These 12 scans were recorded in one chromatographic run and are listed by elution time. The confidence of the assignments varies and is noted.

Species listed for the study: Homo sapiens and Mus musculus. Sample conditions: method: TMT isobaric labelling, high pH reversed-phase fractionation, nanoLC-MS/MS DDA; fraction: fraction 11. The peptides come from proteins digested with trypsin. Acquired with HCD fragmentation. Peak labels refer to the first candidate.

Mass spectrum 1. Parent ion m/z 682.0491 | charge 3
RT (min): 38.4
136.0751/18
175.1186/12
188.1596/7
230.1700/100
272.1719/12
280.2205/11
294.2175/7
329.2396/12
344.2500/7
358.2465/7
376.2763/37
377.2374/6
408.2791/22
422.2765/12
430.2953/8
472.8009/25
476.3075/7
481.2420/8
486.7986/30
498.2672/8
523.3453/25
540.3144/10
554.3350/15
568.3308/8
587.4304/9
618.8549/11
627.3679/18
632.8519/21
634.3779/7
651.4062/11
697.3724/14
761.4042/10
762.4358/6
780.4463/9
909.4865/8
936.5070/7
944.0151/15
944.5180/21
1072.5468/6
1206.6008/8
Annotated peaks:
136.0751,Imm-Y
230.1700,whole tag
294.2175,b1++
358.2465,b2++
376.2763,y1
422.2765,b3++
486.7986,b4++
523.3453,y2
568.3308,b5++
587.4304,b1
632.8519,b6++
634.3779,y3-NH3
651.4062,y3
697.3724,b7++
761.4042,b8++
762.4358,y4-H2O
780.4463,y4
909.4865,y5
1072.5468,y6
Likeliest peptide: [+229.1629]-K[+229.1629]QQEYEEQFK[+229.1629]
Confidence: high, 99%
Other possibilities: nothing close
Mass error: +0.5 ppm
Neutral mass: 2043.125 Da

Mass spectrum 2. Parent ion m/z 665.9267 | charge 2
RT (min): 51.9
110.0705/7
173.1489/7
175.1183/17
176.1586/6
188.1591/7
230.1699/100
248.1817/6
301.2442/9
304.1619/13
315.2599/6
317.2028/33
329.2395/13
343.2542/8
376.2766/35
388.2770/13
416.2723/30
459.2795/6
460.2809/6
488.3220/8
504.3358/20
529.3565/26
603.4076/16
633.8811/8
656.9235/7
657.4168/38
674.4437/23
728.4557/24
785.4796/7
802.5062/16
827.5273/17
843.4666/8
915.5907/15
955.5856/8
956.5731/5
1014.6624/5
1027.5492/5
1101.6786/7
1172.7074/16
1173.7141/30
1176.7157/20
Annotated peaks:
230.1699,whole tag
317.2028,b1
376.2766,y1
388.2770,a2
416.2723,b2
504.3358,y2
529.3565,b3
603.4076,y3
656.9235,prec-H2O++
657.4168,b4
674.4437,y4
728.4557,b5
785.4796,y5-NH3
802.5062,y5
827.5273,b6
915.5907,y6
955.5856,b7
1014.6624,y7
Likeliest peptide: [+229.1629]-SVLQAVQK[+229.1629]
Confidence: medium, 65%
Other possibilities: [+229.1629]-SVIQAVQK[+229.1629] - very low, 30%
Neutral mass: 1329.839 Da

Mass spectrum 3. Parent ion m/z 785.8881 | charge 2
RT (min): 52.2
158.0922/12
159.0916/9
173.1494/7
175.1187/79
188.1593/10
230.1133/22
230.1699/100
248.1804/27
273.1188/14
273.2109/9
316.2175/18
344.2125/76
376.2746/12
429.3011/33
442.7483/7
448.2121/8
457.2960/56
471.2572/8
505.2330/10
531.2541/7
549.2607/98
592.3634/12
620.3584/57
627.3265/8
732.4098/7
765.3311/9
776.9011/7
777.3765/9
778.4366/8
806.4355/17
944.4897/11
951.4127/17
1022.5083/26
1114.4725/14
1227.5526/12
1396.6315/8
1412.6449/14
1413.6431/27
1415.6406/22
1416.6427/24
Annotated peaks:
158.0922,y1-NH3
159.0916,Imm-W
175.1187,y1
230.1699,whole tag
273.1188,y2-NH3
316.2175,a1
344.2125,b1
429.3011,a2
448.2121,y4
457.2960,b2
531.2541,y5-H2O
549.2607,y5
592.3634,a3
620.3584,b3
765.3311,y7
777.3765,prec-NH3++
778.4366,a4
806.4355,b4
951.4127,y8
1022.5083,b6
1114.4725,y9
1227.5526,y10
Likeliest peptide: [+229.1629]-NLYWTDTGTDR
Confidence: high, 99%
Other possibilities: nothing close
Mass error: -0.6 ppm
Neutral mass: 1569.762 Da

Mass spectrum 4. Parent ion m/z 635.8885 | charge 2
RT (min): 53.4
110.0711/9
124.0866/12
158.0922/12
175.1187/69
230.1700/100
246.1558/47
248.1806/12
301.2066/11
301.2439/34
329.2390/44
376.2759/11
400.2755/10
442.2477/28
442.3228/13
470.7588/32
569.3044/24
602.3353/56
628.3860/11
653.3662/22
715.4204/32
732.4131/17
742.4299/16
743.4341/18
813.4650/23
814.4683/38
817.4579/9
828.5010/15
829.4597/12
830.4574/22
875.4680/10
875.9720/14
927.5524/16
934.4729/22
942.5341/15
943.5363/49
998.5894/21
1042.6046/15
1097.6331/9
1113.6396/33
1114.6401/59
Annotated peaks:
158.0922,y1-NH3
175.1187,y1
230.1700,whole tag
301.2439,a1
329.2390,b1
442.3228,b2
628.3860,b4
742.4299,b5
813.4650,b6
829.4597,y8
942.5341,y9
Likeliest peptide: [+229.1629]-VLGENAIAVR
Confidence: high, 99%
Other possibilities: nothing close
Mass error: +1.3 ppm
Neutral mass: 1269.762 Da

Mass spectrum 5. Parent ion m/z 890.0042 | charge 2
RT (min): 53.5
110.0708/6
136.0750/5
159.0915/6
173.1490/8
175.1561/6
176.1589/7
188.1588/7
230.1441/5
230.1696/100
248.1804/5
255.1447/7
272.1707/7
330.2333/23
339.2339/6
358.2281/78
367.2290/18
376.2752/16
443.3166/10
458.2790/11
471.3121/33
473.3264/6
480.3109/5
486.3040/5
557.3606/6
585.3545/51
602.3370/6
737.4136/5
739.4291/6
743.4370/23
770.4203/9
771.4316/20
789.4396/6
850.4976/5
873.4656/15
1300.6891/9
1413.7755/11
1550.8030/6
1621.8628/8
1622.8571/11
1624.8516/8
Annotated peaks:
110.0708,Imm-H
230.1696,whole tag
255.1447,y2-NH3
272.1707,y2
339.2339,a1
367.2290,b1
480.3109,b2
486.3040,y4
737.4136,b4
850.4976,b5
Likeliest peptide: [+229.1629]-HLQELVSQETLPR
Confidence: fairly high, 90%
Other possibilities: nothing close
Mass error: +2.8 ppm
Neutral mass: 1777.994 Da

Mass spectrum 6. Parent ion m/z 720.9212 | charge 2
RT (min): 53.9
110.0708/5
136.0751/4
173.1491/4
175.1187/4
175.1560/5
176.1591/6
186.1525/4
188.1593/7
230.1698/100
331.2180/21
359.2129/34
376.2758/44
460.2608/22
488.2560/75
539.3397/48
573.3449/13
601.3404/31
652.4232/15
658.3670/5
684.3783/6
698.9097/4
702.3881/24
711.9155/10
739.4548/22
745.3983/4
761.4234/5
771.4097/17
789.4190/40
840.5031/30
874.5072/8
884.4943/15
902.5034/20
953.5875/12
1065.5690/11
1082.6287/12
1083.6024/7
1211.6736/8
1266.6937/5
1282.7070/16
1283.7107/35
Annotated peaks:
136.0751,Imm-Y
230.1698,whole tag
331.2180,a1
359.2129,b1
376.2758,y1
460.2608,a2
488.2560,b2
539.3397,y2
573.3449,a3
601.3404,b3
652.4232,y3
684.3783,b4-H2O
702.3881,b4
711.9155,prec-H2O++
739.4548,y4
761.4234,a5
771.4097,b5-H2O
789.4190,b5
840.5031,y5
874.5072,a6
884.4943,b6-H2O
902.5034,b6
953.5875,y6
1065.5690,b7
1082.6287,y7
Likeliest peptide: [+229.1629]-EEITSIYK[+229.1629]
Confidence: high, 99%
Other possibilities: nothing close
Mass error: +0.1 ppm
Neutral mass: 1439.828 Da

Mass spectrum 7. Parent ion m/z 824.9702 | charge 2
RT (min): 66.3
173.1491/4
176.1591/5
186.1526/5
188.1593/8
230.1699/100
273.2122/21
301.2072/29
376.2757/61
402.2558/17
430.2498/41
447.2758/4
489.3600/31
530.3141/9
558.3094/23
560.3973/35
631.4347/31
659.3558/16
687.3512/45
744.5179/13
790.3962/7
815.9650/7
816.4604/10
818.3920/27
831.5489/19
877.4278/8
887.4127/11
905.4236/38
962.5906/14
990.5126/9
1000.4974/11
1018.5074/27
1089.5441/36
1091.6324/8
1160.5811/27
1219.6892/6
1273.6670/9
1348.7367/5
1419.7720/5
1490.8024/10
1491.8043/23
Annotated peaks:
230.1699,whole tag
273.2122,a1
301.2072,b1
376.2757,y1
402.2558,a2
430.2498,b2
489.3600,y2
530.3141,a3
558.3094,b3
560.3973,y3
631.4347,y4
659.3558,a4
687.3512,b4
744.5179,y5
790.3962,a5
815.9650,prec-H2O++
816.4604,prec-NH3++
818.3920,b5
831.5489,y6
877.4278,a6
887.4127,b6-H2O
905.4236,b6
962.5906,y7
990.5126,a7
1000.4974,b7-H2O
1018.5074,b7
1089.5441,b8
1091.6324,y8
1160.5811,b9
1219.6892,y9
1273.6670,b10
1348.7367,y10
Likeliest peptide: [+229.1629]-AEQEMSLAALK[+229.1629]
Confidence: high, 99%
Other possibilities: nothing close
Mass error: -0.8 ppm
Neutral mass: 1647.926 Da

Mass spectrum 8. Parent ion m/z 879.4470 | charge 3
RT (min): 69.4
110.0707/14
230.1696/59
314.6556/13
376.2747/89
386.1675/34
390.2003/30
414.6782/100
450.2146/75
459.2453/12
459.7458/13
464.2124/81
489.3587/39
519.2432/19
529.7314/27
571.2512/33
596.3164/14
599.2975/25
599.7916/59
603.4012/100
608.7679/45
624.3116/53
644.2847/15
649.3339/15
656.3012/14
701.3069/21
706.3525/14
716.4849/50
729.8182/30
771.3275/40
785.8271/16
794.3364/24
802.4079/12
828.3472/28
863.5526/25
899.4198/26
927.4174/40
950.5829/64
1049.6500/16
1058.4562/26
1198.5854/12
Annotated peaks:
110.0707,Imm-H
230.1696,whole tag
376.2747,y1
386.1675,b4++
390.2003,b1
414.6782,b5++
464.2124,b6++
489.3587,y2
519.2432,b2
529.7314,b7++
571.2512,b8-H2O++
603.4012,y3
608.7679,b9++
644.2847,b10++
656.3012,b3
701.3069,b11++
716.4849,y4
729.8182,b12++
771.3275,b4
785.8271,b13-NH3++
794.3364,b13++
828.3472,b5
863.5526,y5
899.4198,a6
927.4174,b6
950.5829,y6
1049.6500,y7
1058.4562,b7
Likeliest peptide: [+229.1629]-C[+57.0215]EHDGVMTGANGEVSFINIK[+229.1629]
Confidence: high, 99%
Other possibilities: nothing close
Mass error: +2.0 ppm
Neutral mass: 2635.319 Da

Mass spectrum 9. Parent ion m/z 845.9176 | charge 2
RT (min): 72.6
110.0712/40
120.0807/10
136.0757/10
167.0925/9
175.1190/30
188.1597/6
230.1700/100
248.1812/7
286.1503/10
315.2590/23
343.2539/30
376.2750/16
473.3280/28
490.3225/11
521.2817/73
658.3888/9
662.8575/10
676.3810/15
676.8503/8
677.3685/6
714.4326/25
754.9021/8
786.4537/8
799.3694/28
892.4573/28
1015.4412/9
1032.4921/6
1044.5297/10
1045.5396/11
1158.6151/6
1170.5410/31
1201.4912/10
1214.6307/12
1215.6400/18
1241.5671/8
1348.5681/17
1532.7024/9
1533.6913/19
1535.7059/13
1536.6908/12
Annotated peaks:
120.0807,Imm-F
136.0757,Imm-Y
175.1190,y1
230.1700,whole tag
286.1503,y2-NH3
315.2590,a1
343.2539,b1
490.3225,b2
521.2817,y4
676.3810,b4
799.3694,y6
892.4573,b6
1015.4412,y8
1170.5410,b8
1201.4912,y10
1241.5671,b9
1348.5681,y11
Likeliest peptide: [+229.1629]-LFGETDYDAFQR
Confidence: high, 99%
Other possibilities: nothing close
Mass error: +0.3 ppm
Neutral mass: 1689.821 Da

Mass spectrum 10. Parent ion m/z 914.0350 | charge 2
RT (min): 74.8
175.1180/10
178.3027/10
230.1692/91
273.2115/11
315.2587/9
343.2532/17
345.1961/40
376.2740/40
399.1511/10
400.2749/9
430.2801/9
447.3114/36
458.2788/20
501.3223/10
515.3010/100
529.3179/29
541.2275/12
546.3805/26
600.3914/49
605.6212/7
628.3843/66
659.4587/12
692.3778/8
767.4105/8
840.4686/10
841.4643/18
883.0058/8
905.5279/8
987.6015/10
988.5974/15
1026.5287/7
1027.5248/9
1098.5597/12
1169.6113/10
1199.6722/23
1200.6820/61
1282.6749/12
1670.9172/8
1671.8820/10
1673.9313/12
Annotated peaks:
230.1692,whole tag
345.1961,b1
376.2740,y1
399.1511,internal PDGE
430.2801,a2
447.3114,y2
458.2788,b2
515.3010,b3
541.2275,internal PDGEAA
546.3805,y3
600.3914,a4
628.3843,b4
659.4587,y4
840.4686,b6
987.6015,y8
1026.5287,b8
1027.5248,b8 isotope
1199.6722,y10
Likeliest peptide: [+229.1629]-DLGIPDGEAALVAK[+229.1629]
Confidence: high, 99%
Other possibilities: nothing close
Mass error: -0.0 ppm
Neutral mass: 1826.055 Da

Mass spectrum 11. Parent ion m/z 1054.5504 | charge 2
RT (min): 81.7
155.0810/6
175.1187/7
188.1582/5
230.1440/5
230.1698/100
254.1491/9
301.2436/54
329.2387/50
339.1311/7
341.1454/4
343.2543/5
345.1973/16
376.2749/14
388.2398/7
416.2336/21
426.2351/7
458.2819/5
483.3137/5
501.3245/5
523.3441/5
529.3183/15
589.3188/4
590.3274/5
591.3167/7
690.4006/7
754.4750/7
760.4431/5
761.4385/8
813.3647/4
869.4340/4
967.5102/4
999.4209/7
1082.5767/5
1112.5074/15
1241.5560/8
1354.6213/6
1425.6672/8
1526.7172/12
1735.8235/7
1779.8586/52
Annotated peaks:
155.0810,internal PG
175.1187,y1
230.1698,whole tag
254.1491,internal PGV
301.2436,a1
329.2387,b1
426.2351,internal PGVTA
483.3137,b3
754.4750,b6
813.3647,y6
999.4209,y8
1112.5074,y9
1241.5560,y10
1354.6213,y11
1425.6672,y12
1526.7172,y13
1779.8586,y16
Likeliest peptide: [+229.1629]-VPGVTAIELGEETC[+57.0215]TFR
Confidence: high, 99%
Other possibilities: nothing close
Mass error: +1.9 ppm
Neutral mass: 2107.086 Da

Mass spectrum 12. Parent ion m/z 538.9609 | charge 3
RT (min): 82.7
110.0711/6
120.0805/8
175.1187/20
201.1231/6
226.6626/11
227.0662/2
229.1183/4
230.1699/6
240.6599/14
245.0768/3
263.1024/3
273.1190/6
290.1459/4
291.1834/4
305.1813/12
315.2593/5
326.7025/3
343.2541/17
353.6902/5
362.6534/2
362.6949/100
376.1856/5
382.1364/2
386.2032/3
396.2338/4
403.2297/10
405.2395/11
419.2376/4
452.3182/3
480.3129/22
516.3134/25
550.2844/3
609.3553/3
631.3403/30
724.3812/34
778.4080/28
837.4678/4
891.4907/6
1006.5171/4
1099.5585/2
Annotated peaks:
110.0711,Imm-H
120.0805,Imm-F
175.1187,y1
201.1231,internal DI-CO
227.0662,internal ED-H2O
229.1183,internal DI
230.1699,whole tag
240.6599,b2++
245.0768,internal ED
263.1024,internal FD
273.1190,y2-NH3
290.1459,y2
305.1813,b3++
315.2593,a1
343.2541,b1
353.6902,b4-H2O++
362.6949,b4++
376.1856,internal DIF
382.1364,internal HED
386.2032,y3-NH3
403.2297,y3
419.2376,b5++
452.3182,a2
480.3129,b2
516.3134,y4
550.2844,b7++
609.3553,b3
631.3403,y5
724.3812,b4
778.4080,y6
837.4678,b5
891.4907,y7
1006.5171,y8
1099.5585,b7
Likeliest peptide: [+229.1629]-IHEDIFDIIDR
Confidence: high, 99%
Other possibilities: nothing close
Mass error: -0.5 ppm
Neutral mass: 1613.861 Da